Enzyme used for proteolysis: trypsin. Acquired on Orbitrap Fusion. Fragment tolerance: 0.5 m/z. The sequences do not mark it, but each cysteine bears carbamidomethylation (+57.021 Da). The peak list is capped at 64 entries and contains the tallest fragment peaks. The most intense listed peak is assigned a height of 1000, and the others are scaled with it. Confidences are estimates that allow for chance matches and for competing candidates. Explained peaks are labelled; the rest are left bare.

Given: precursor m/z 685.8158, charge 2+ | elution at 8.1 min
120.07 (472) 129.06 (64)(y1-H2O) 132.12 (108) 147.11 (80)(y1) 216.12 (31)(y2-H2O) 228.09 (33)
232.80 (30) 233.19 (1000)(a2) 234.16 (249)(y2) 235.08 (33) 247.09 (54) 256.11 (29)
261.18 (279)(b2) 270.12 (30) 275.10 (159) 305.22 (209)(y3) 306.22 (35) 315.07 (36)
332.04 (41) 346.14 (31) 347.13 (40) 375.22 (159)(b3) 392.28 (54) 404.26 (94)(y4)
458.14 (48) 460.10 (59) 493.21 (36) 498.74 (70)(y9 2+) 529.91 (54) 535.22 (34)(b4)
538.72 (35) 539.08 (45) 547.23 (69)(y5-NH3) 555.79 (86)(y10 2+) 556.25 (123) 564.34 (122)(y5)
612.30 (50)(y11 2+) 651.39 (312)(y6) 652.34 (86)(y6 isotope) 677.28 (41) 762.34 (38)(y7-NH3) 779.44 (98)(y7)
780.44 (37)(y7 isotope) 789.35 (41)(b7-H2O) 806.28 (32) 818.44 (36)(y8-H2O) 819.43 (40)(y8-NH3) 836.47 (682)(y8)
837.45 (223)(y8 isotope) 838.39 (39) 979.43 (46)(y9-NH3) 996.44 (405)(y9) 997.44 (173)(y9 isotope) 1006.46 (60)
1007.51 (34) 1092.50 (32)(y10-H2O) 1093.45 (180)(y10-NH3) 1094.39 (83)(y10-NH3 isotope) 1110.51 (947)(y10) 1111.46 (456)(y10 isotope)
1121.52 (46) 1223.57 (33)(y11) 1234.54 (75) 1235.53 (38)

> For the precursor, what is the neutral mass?
1369.617 Da, where the mass equals 2 times (m/z − 1.00728).

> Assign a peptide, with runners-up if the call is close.
FINCGQSCVASK
ID confidence: almost certain, 99%

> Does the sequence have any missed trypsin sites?
No.

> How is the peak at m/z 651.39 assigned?
The signal at m/z 651.39 is annotated y6: the last 6 residues (SCVASK), charge 1+.